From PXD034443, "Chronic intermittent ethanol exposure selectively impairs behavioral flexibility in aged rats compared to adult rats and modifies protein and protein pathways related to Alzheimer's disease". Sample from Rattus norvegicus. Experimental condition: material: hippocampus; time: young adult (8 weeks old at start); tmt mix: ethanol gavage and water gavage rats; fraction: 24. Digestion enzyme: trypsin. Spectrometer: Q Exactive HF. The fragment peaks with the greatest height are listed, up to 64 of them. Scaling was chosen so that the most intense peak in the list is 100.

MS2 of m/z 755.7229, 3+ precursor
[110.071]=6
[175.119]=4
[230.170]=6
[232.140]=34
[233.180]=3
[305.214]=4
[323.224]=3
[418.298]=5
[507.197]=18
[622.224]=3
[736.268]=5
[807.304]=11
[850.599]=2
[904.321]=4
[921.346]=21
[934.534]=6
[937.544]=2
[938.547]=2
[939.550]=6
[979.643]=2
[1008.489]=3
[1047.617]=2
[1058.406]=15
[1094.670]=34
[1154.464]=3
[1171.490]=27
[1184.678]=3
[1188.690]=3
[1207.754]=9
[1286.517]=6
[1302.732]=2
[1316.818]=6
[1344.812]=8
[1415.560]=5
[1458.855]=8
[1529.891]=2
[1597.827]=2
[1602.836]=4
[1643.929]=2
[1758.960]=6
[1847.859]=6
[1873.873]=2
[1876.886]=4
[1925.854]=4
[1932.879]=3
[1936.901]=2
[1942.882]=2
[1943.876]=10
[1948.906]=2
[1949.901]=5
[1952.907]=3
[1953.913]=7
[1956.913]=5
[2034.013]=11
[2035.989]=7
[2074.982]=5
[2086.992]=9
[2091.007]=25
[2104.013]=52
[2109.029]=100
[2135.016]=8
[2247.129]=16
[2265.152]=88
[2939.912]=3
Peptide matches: {"[TMTpro]-LK[TMTpro]EDLHNANDC[Carbamidomethyl]DGR": "confident"}
Modified residues: a TMTpro tag on the N-terminus, a TMTpro tag on K2 and carbamidomethylation on C11; Molecular formula: C81[13C]14H155N25[15N]4O32S; Mass error: +0.2 ppm; Bonds covered: 12 of 13; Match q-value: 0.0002; Protein match: SRSF protein kinase 1 (Srpk1, A0A9K3Y6Q8); Species: Rattus norvegicus; Measured neutral mass: 2264.147 Da; Order not fixed by the main ion series: C11-D12
Explained peaks: [(175.119, "y1"), (232.140, "y2"), (507.197, "y4"), (622.224, "y5"), (736.268, "y6"), (807.304, "y7"), (921.346, "y8"), (1058.406, "y9"), (1171.490, "y10"), (1286.517, "y11"), (1415.560, "y12"), (1847.859, "y13"), (418.298, "b1"), (850.599, "b2"), (979.643, "b3"), (1094.670, "b4"), (1207.754, "b5"), (1344.812, "b6"), (1458.855, "b7"), (1529.891, "b8"), (1643.929, "b9"), (1758.960, "b10"), (2034.013, "b12"), (904.321, "y8-17"), (1154.464, "y10-17"), (1316.818, "a6"), (2265.152, "precursor"), (110.071, "imm. H"), (305.214, "intact tag")]